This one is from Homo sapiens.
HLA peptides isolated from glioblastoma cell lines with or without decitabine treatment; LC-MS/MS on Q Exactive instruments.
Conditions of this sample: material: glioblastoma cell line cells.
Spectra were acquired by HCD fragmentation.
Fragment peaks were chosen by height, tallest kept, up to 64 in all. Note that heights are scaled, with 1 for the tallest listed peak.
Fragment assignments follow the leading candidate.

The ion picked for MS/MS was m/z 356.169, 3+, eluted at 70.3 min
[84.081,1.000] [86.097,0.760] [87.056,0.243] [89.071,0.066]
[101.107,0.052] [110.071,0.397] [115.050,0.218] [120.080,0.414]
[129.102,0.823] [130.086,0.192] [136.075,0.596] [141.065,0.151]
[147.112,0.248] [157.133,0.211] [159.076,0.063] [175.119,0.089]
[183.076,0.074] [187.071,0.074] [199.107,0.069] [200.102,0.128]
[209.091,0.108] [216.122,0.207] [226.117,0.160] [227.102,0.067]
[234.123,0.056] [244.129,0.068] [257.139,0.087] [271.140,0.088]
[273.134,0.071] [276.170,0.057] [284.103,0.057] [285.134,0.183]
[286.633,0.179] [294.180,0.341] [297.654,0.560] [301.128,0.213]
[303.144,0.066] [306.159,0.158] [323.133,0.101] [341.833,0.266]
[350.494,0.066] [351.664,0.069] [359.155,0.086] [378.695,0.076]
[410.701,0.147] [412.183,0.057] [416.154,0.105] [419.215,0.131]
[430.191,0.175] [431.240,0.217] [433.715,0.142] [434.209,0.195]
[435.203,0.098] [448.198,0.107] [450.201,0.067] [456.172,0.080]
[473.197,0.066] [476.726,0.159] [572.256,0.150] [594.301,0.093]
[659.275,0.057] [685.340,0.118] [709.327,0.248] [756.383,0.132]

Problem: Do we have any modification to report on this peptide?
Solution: Affirmative: carbamylation on the N-terminus.

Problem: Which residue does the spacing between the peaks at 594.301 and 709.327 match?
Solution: It works out to 115.026, which fits aspartate (D) (residue mass 115.027).

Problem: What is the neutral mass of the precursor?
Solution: 1065.485 Da, from (m/z − 1.00728) × 3.

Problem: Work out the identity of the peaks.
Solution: 84.08 [imm K-NH3], 87.06 [a1], 101.11 [imm K], 110.07 [imm H], 115.05 [b1], 120.08 [imm F], 129.10 [y1-H2O], 130.09 [y1-NH3], 136.08 [imm Y], 147.11 [y1], 216.12 [y3(2+)], 276.17 [y2-H2O], 294.18 [y2], 297.65 [y4(2+)], 350.49 [parent-NH3(3+)], 359.16 [internal DKD], 410.70 [y6-NH3(2+)], 416.15 [internal DYH], 419.22 [y6(2+)], 431.24 [y3], 448.20 [internal YHF], 456.17 [b4-NH3], 473.20 [b4], 476.73 [y7(2+)], 594.30 [y4], 709.33 [y5]

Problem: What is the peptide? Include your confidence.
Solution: [Carbamyl]-ADKDYHFK
Posterior probability: 99%
Other possibilities: none in contention